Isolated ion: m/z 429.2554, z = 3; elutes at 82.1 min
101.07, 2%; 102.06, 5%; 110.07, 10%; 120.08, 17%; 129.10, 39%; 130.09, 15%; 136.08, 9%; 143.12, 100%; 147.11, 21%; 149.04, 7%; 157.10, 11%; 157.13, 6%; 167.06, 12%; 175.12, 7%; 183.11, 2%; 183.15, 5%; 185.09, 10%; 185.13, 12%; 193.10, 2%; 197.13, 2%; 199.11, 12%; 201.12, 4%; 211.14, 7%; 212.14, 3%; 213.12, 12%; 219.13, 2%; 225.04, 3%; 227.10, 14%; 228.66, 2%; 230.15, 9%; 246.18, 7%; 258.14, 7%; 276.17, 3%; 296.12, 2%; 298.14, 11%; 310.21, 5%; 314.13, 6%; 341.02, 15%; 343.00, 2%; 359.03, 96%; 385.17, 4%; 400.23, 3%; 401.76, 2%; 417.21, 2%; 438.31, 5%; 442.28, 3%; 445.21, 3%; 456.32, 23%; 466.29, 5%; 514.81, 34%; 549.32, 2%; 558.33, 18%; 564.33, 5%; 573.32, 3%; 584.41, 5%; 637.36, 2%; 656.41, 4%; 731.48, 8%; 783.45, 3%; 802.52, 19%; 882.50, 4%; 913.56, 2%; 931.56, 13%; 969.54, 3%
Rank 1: [+57.0215]-ISPEAFKPLVK, 0.80
Measured neutral mass: 1284.744 Da
Fragment ions:
E immonium: 102.06
F immonium: 120.08
y1-H2O+: 129.10
y1-NH3+: 130.09
a1+: 143.12
y1+: 147.11
int SP-CO: 157.10
int PL-CO: 183.15
int SP: 185.09
int PE-CO: 199.11
int PL: 211.14
int PE: 227.10
y4++: 228.66
a2+: 230.15
y2+: 246.18
b2+: 258.14
int FK: 276.17
int SPE-H2O: 296.12
int PEA: 298.14
int PLV: 310.21
int SPE: 314.13
int SPEA: 385.17
y7++: 401.76
y4-H2O+: 438.31
int PEAF: 445.21
y4+: 456.32
y8++: 466.29
y9++: 514.81
y10-H2O++: 549.32
y10++: 558.33
y5+: 584.41
y6+: 731.48
y7+: 802.52
y8+: 931.56

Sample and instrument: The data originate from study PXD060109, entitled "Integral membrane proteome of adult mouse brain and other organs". The sample originates from Mus musculus. Digestion enzyme: trypsin.